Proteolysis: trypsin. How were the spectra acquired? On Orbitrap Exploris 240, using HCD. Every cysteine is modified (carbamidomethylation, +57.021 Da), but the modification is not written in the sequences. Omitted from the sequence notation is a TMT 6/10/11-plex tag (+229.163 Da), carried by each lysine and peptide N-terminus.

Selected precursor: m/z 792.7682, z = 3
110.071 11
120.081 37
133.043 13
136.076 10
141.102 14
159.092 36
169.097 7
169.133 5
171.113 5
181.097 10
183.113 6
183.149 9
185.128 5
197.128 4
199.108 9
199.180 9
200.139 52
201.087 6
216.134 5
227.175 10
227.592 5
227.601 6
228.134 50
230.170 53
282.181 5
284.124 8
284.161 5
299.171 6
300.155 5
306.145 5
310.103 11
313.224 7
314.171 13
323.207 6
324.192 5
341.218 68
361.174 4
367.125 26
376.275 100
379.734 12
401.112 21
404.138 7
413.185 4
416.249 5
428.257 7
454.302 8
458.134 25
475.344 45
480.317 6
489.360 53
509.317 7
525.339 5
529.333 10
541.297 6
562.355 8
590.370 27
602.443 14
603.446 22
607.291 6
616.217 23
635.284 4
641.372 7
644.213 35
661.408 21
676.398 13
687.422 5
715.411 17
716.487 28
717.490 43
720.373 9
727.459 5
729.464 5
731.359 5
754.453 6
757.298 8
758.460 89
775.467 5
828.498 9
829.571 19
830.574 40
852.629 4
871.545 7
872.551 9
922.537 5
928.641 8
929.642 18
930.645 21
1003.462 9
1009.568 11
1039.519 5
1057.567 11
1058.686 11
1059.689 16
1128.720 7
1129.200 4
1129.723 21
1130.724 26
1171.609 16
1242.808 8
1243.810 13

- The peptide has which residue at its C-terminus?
  Lysine (K)

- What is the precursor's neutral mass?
  Neutral mass: 2375.283 Da; formula: (m/z − 1.00728) × 3.

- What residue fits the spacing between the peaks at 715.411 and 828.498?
  The interval measures 113.087 and matches leucine or isoleucine (L/I), residue mass 113.084.

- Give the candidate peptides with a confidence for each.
  WLWLNDNPVSFVNWK
How sure: 0.99

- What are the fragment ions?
  376.275	y1
230.170	tag ion
120.081	immonium F
159.092	immonium W
715.411	b3
1171.609	b7
676.398	y3
1009.568	y6
1057.567	b6
529.333	b2
828.498	b4
562.355	y2
775.467	y4
416.249	b1
687.422	a3
922.537	y5

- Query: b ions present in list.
  b1, b2, b3, b4, b6 and b7.

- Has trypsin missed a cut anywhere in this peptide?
  Missed cleavages: none.

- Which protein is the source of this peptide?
  Macrophage mannose receptor 1 (Mrc1, Q61830), residues 1306 to 1320.

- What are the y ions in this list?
  y1, y2, y3, y4, y5 and y6.